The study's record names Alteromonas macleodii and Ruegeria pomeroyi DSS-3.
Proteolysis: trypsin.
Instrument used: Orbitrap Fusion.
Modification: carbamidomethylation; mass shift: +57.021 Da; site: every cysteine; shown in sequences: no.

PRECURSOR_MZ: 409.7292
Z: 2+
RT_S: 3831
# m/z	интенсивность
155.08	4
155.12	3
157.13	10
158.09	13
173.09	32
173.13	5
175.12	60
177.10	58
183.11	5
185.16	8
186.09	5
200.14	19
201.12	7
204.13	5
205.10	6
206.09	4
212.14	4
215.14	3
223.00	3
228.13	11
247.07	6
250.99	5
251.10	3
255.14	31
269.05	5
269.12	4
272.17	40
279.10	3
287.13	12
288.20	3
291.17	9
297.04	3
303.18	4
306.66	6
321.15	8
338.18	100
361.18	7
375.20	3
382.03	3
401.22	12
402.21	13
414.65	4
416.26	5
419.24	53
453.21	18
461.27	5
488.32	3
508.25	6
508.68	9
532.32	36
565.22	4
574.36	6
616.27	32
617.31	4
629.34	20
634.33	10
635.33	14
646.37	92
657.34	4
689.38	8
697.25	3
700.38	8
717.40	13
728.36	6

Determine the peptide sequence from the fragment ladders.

Precursor: m/z 409.7292; charge: 2+; neutral mass: 817.444 Da.

Stepping through the y ions from the C-terminus, beginning from water plus a proton (19.018):
y1 175.12: +156.10 = R
y2 272.17: +97.05 = P
y3 419.24: +147.07 = F
y4 532.32: +113.08 = L/I
y5 646.37: +114.05 = N
y6 717.40: +71.03 = A
Difference between MH+ and the last y ion: 101.05 = T

b-ion series, N-terminus onward, starting at 1.007 (a proton):
b2 173.09: +172.08 = a gap, perhaps A + T
b3 287.13: +114.04 = N

The peptide assignment is TANIFPR, for which the calculated mass is 817.445 Da. The masses do not tell L from I, so that choice is not read from the ladders.

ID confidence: almost certain
Matched peaks:
b2-18 155.08
y1-17 158.09
b2 173.09
y1 175.12
int(AN) 186.09
int(NI-28) 200.14
int(NI) 228.13
y2-17 255.14
b3-18 269.12
y2 272.17
b3 287.13
int(NIF) 375.20
parent-17(2+) 401.22
y3-17 402.21
y3 419.24
y4 532.32
y5-17 629.34
y5 646.37
y6-17 700.38
y6 717.40
Likely also present: MDLGISGK, charge 2, m/z 410.71; its peaks: y2 204.13, b2 247.07, y3 291.17, y5 461.27, y6 574.36, y7 689.38